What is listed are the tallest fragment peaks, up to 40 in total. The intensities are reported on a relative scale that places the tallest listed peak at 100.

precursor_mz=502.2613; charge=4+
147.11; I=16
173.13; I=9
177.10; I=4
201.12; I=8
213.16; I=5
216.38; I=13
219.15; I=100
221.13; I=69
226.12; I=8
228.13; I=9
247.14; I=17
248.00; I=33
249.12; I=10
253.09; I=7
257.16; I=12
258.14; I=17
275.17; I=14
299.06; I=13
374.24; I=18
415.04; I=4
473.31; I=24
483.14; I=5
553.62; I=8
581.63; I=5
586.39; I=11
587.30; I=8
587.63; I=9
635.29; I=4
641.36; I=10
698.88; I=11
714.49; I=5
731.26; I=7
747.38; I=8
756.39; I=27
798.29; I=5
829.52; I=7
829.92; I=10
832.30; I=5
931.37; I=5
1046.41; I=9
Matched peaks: 147.11 [y1] | 173.13 [int VT-CO] | 201.12 [int VT] | 213.16 [int IV] | 219.15 [a2] | 221.13 [int TF-CO] | 228.13 [int VQ] | 247.14 [b2] | 249.12 [int TF] | 253.09 [int DH] | 257.16 [y2-H2O] | 258.14 [y2-NH3] | 275.17 [y2] | 374.24 [y3] | 473.31 [y4] | 483.14 [int DDHD] | 553.62 [y14+++] | 586.39 [y5] | 587.30 [y15+++] | 587.63 [y15+++ 13C] | 641.36 [y11++] | 698.88 [y12++] | 714.49 [y6] | 747.38 [y13-H2O++] | 756.39 [y13++] | 829.52 [y7] | 829.92 [y14++]
Suggested sequence: FVTFDDHDTVDKIVVQK (confident)
Modifications: none
Elemental formula: C91H140N22O29
Calculated mass: 2005.0157 Da
Share of listed intensity explained: 80%
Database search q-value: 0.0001
Measured neutral mass: 2005.016 Da
Cleavage: one end was not made by the enzyme

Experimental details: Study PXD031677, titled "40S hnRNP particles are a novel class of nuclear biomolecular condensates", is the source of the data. The sample is from Homo sapiens. Digestion of the proteins employed trypsin.